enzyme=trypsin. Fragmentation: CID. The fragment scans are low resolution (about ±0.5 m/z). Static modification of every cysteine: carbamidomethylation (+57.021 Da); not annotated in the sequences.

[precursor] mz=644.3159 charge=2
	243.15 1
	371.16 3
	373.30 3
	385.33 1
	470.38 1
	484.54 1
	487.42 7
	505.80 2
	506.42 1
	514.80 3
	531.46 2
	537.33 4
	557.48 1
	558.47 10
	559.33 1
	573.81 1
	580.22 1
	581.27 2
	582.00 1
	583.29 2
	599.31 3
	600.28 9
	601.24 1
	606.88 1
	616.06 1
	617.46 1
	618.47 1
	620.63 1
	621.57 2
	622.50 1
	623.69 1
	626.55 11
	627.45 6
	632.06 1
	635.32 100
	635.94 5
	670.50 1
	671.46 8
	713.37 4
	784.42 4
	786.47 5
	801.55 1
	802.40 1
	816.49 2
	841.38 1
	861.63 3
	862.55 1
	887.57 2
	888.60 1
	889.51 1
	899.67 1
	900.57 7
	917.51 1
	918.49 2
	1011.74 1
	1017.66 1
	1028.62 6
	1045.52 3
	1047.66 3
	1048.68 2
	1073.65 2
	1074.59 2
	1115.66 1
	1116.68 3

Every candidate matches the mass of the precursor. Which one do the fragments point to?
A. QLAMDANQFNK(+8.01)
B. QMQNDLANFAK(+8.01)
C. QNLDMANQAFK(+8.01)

Which one? B, QMQNDLANFAK(+8.01).

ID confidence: very strong, 99%
Marked peaks: 635.32 is parent-H2O²⁺; 558.47 is y5; 600.28 is b5-NH3; 671.46 is y6; 487.42 is y4; 900.57 is y8; 1028.62 is y9; 786.47 is y7; 713.37 is b6-NH3; 784.42 is b7-NH3; 514.80 is y9²⁺; 1045.52 is b9-NH3; 371.16 is b3-NH3; 373.30 is y3; 599.31 is b5-H2O; 1116.68 is b10-NH3; 505.80 is y9-H2O²⁺; 559.33 is y5+i; 601.24 is b5-NH3+i